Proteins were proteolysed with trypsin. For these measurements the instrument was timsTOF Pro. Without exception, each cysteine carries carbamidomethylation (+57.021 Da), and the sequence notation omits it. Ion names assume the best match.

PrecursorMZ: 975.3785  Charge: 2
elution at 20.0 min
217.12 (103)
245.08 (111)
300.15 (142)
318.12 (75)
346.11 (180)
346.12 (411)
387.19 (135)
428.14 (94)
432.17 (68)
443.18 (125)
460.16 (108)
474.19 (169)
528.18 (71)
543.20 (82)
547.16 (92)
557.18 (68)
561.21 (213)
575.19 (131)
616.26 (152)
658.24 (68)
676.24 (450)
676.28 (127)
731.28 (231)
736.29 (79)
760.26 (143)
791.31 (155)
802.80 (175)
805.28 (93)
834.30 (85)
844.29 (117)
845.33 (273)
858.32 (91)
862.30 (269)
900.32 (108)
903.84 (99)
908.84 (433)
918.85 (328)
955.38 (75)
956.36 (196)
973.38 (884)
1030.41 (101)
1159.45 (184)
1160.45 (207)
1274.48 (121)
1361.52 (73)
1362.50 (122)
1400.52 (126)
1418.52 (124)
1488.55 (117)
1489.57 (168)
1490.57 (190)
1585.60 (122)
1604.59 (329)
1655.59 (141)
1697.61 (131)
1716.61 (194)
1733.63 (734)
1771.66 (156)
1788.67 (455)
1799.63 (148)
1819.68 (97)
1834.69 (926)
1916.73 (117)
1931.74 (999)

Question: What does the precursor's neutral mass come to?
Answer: 1948.742 Da, the result of (m/z minus 1.00728) times 2.

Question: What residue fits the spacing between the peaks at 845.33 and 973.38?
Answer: Observed 128.05, residue mass 128.06, matched to glutamine (Q).

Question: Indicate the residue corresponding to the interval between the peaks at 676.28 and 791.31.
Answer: A difference of 115.03 is observed; it matches aspartate (D), residue mass 115.03.

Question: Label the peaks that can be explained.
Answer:
217.12 y2
245.08 internal ED
300.15 b3
346.12 internal DET
387.19 b4
443.18 y4-H2O
616.26 b7
676.28 y7
731.28 b8
791.31 y8
845.33 b9
955.38 b10-H2O
956.36 b10-NH3
973.38 b10
1030.41 b11
1159.45 b12
1160.45 b12+i
1274.48 b13
1361.52 b14
1400.52 b15-H2O
1418.52 b15
1488.55 y15-H2O
1489.57 b16
1490.57 b16+i
1604.59 b17
1716.61 b18-NH3
1733.63 b18
1834.69 b19

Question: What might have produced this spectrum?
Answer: LADSGGDDNQGEDSGADETP (99%)